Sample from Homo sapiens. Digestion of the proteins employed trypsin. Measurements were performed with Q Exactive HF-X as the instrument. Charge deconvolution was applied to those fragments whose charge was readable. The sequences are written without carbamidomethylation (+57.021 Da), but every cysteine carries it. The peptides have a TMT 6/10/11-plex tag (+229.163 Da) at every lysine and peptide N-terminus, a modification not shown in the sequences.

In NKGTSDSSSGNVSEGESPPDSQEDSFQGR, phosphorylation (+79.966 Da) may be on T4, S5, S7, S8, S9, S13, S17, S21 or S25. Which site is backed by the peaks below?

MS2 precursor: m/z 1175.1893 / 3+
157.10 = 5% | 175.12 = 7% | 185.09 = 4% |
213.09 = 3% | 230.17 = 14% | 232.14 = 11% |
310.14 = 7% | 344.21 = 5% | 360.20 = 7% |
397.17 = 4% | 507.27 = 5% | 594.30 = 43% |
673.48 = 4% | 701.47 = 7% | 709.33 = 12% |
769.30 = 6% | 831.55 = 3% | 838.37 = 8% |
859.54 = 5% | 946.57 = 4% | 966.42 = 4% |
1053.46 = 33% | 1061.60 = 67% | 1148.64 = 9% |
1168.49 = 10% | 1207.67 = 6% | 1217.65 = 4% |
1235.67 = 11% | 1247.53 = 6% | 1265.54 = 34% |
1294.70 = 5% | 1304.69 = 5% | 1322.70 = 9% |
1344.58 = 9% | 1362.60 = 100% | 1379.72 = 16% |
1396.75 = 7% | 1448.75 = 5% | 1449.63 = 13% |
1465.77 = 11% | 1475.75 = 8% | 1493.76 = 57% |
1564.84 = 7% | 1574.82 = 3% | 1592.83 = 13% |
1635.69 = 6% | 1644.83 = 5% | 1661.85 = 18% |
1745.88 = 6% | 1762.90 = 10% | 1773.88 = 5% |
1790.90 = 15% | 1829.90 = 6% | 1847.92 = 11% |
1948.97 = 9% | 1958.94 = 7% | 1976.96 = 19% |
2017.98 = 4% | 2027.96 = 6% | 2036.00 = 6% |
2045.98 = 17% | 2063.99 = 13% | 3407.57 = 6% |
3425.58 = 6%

The modification sits at S13, so the peptide is NKGTSDSSSGNVS(ph)EGESPPDSQEDSFQGR. b10 at 1379.72, b11 at 1493.76 and b12 at 1592.83 can be explained by S13 but not by S9. Checked against y13 at 1449.63 and y15 at 1635.69: S13 fits, no fit for S17. The ion evidence from b10 at 1379.72, b11 at 1493.76 and b12 at 1592.83 matches a modified S13 and not a modification on S8.

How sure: secure
Ions assigned: 175.12 y1, 232.14 y2, 360.20 y3, 507.27 y4, 594.30 y5, 709.33 y6, 838.37 y7, 966.42 y8, 1053.46 y9, 1168.49 y10, 1265.54 y11, 1362.60 y12, 1449.63 y13, 1635.69 y15, 344.21 b1, 701.47 b2, 859.54 b4, 946.57 b5, 1061.60 b6, 1148.64 b7, 1235.67 b8, 1322.70 b9, 1379.72 b10, 1493.76 b11, 1592.83 b12, 1247.53 y11-18, 1344.58 y12-18, 1217.65 b8-18, 1304.69 b9-18, 1475.75 b11-18, 1574.82 b12-18, 1661.85 b13-98, 1790.90 b14-98, 1847.92 b15-98, 1976.96 b16-98, 2063.99 b17-98, 673.48 a2, 831.55 a4, 1207.67 a8, 1294.70 a9, 1465.77 a11, 1564.84 a12, 157.10 internal SP-28, 185.09 internal SP, 213.09 internal PD, 310.14 internal PPD, 397.17 internal SPPD, 230.17 tag ion